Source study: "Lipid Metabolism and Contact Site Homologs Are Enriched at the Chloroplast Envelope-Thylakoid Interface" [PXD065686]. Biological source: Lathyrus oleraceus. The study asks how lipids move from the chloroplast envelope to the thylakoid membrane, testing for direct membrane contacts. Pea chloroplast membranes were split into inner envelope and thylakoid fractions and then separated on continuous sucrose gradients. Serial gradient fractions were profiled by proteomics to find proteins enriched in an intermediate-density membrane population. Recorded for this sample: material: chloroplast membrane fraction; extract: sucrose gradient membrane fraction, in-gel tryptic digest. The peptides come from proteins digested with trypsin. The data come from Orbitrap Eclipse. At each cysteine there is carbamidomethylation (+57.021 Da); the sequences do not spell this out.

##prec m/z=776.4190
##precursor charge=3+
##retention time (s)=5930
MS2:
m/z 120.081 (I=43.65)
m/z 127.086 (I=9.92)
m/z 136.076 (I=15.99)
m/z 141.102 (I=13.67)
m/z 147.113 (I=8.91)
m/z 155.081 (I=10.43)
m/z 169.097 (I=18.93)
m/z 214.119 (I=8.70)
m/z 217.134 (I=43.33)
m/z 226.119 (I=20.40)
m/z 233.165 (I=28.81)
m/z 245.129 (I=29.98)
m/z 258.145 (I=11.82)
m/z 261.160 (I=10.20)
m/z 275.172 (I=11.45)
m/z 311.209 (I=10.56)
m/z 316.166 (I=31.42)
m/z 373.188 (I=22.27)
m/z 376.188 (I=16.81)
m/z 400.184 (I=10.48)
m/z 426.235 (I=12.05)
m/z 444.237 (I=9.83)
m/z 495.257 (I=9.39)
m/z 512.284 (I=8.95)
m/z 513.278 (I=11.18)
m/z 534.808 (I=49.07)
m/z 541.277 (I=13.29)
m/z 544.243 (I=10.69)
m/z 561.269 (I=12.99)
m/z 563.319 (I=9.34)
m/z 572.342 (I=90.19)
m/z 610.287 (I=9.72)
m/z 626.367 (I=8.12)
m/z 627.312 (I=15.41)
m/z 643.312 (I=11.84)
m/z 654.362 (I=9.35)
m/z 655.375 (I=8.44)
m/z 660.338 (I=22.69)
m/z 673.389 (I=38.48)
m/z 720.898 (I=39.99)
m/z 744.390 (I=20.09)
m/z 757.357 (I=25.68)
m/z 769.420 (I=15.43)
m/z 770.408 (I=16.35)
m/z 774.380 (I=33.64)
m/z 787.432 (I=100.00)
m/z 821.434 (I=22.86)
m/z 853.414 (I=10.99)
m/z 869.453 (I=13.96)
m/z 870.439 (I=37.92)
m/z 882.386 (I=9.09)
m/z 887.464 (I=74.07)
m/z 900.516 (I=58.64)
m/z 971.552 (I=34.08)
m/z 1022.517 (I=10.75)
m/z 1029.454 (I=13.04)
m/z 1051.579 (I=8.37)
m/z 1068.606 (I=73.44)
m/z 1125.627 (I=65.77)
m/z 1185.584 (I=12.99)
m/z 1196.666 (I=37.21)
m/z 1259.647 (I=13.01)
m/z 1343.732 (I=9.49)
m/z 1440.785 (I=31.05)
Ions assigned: 147.11 y1, 275.17 y2, 572.34 y5, 673.39 y6, 787.43 y7, 900.52 y8, 971.55 y9, 1068.61 y10, 534.81 y10^2, 1125.63 y11, 563.32 y11^2, 1196.67 y12, 1343.73 y13, 1440.79 y14, 720.90 y14^2, 261.16 b2, 376.19 b3, 561.27 b5, 660.34 b6, 774.38 b7, 887.46 b8, 1259.65 b12, 258.15 y2-NH3, 655.38 y6-H2O, 769.42 y7-H2O, 1051.58 y10-NH3, 544.24 b5-NH3, 643.31 b6-NH3, 757.36 b7-NH3, 869.45 b8-H2O, 870.44 b8-NH3, 233.17 a2, 127.09 internal GP-CO, 141.10 internal PA-CO, 155.08 internal GP, 169.10 internal PA, 214.12 internal NV, 217.13 internal PF-CO, 226.12 internal AGP, 245.13 internal PF, 316.17 internal PFA, 373.19 internal PFAG, 400.18 internal DANV, 426.24 internal INTP, 541.28 internal PFAGPA, 120.08 imm(F)
Peptide: FLDANVNIPFAGPAINTPSLQK (almost certain)
Modifications: none
Theoretical neutral mass: 2326.2321 Da
Precursor error: +1.3 ppm
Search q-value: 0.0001
Protein match: NADP-dependent oxidoreductase domain-containing protein (KIW84_057180, A0A9D4X0A7)
Location: 265-286
Observed mass: 2326.235 Da